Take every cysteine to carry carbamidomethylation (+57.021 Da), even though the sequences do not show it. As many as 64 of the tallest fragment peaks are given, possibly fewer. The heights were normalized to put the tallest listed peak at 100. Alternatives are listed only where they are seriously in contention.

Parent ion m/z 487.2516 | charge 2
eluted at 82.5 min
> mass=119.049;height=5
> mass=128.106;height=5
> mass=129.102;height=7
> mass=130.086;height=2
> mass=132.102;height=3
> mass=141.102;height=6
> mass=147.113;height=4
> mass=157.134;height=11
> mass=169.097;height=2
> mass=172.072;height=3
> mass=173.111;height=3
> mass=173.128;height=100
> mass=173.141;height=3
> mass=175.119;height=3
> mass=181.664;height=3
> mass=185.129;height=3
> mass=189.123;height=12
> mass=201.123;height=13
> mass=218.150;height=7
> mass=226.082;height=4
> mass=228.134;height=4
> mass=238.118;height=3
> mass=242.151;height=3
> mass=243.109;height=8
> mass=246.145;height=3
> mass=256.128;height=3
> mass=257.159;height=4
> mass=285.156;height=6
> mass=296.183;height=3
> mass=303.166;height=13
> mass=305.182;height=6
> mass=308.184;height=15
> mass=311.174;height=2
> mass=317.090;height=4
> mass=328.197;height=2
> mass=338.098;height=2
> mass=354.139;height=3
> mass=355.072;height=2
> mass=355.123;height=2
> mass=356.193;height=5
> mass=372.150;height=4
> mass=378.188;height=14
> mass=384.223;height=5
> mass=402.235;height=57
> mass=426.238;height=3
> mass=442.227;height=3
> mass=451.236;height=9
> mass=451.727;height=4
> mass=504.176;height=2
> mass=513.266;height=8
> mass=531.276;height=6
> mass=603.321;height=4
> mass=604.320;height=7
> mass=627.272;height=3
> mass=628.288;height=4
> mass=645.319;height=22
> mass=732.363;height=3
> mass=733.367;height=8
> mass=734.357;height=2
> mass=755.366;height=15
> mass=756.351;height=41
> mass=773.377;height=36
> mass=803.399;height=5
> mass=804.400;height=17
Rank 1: TVQNEPSAK, very strong
Modified residues: none | Calculated monoisotopic mass: 972.4876 Da | Share of listed intensity explained: 65% | Bonds covered: 7 of 8 | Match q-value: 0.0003 | Protein match: Protein Rv2204c (Rv2204c, P9WMN5) | Protein's organism: Mycobacterium tuberculosis | Observed mass: 972.489 Da
Fragment assignments:
173.13: a2
402.24: y4
756.35: b7
773.38: y7
645.32: y6
755.37: y7-H2O
378.19: y7-H2O²⁺
201.12: b2
513.27: y5-H2O
243.11: int(QN)
218.15: y2
129.10: y1-H2O
531.28: y5
305.18: y3
384.22: y4-H2O
147.11: y1
372.15: int(QNE)
228.13: int(VQ)
628.29: y6-NH3
256.13: int(PSA)
354.14: int(QNE-H2O)
238.12: int(PSA-H2O)
311.17: b3-H2O
130.09: y1-NH3

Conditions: This one is from Mycobacterium tuberculosis H37Rv. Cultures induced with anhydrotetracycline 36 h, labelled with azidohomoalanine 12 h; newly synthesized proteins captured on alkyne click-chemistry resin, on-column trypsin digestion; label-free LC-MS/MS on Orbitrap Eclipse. Protease: trypsin. MS used: Orbitrap Eclipse.